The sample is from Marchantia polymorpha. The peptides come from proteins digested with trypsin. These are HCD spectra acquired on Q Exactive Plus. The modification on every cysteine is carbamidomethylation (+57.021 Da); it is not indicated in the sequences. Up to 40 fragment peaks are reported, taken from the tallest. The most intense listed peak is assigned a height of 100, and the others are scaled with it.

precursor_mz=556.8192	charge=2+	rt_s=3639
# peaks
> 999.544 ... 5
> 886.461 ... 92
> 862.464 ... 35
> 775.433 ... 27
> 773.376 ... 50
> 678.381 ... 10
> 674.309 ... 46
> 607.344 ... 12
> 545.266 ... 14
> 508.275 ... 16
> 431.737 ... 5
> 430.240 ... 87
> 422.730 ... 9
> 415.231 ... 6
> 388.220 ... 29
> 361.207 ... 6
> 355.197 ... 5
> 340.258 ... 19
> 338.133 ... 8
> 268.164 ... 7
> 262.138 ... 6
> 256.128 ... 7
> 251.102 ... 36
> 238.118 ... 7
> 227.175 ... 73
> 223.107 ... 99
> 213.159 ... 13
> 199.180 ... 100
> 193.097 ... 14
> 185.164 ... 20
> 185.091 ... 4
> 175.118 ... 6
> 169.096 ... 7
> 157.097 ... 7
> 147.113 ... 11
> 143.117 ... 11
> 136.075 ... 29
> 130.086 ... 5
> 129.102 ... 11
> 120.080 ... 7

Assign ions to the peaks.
{"y1": 175.12, "y4": 430.24, "y5": 545.27, "y6": 674.31, "y7": 773.38, "y8": 886.46, "y9": 999.54, "b2": 227.18, "b3": 340.26, "a2": 199.18, "int PA": 169.10, "int LV-CO": 185.16, "int LV": 213.16, "int PAS-H2O": 238.12, "int PAS": 256.13}

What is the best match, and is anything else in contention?
IILVEDPASR
P(correct): 99%